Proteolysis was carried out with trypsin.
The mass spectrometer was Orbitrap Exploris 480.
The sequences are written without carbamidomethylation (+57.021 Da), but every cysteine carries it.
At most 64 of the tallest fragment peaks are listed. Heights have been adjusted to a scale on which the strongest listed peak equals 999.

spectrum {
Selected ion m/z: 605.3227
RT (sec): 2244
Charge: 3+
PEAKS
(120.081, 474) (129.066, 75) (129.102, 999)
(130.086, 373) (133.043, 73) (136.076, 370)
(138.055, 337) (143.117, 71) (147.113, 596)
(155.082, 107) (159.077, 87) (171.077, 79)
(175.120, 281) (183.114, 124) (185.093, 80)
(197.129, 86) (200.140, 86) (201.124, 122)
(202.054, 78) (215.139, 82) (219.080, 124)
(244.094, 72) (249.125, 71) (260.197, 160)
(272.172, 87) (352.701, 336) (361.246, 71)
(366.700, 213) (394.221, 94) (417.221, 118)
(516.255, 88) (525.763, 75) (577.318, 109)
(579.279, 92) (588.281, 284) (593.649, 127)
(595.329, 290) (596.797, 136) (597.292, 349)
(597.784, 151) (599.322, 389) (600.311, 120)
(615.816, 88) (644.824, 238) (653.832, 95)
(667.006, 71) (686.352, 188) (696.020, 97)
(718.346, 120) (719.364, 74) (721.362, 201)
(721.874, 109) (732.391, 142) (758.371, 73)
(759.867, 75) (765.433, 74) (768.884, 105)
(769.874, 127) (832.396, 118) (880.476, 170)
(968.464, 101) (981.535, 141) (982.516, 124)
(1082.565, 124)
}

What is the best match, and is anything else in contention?
NGRPIGHTTDGSIFTLK
Estimated confidence: 99%

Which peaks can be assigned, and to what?
y1+ 147.113
y2+ 260.197
y3+ 361.246
y8+ 880.476
y9+ 981.535
y10+ 1082.565
b6+ 595.329
b7+ 732.391
b7++ 366.700
b8++ 417.221
b12++ 597.292
b13++ 653.832
y1-H2O+ 129.102
y1-NH3+ 130.086
b6-H2O+ 577.318
b10-H2O++ 516.255
b12-H2O++ 588.281
b13-H2O++ 644.824
b14-H2O++ 718.346
b15-H2O++ 768.884
parent-H2O+++ 599.322
int SI-H2O 183.114
int TL-H2O 197.129
int SI 201.124
int TL 215.139
int FT 249.125
immonium F 120.081

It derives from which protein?
Ig-like domain-containing protein (A0A8C4DTG4), residues 324 to 340.

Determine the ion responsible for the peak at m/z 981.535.
m/z 981.535 represents y9+, namely the last 9 residues (TDGSIFTLK), charge 1+.

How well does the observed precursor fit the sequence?
Theoretical m/z 605.3234; mass error -1.1 ppm.

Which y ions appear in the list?
y1, y2, y3, y8, y9 and y10.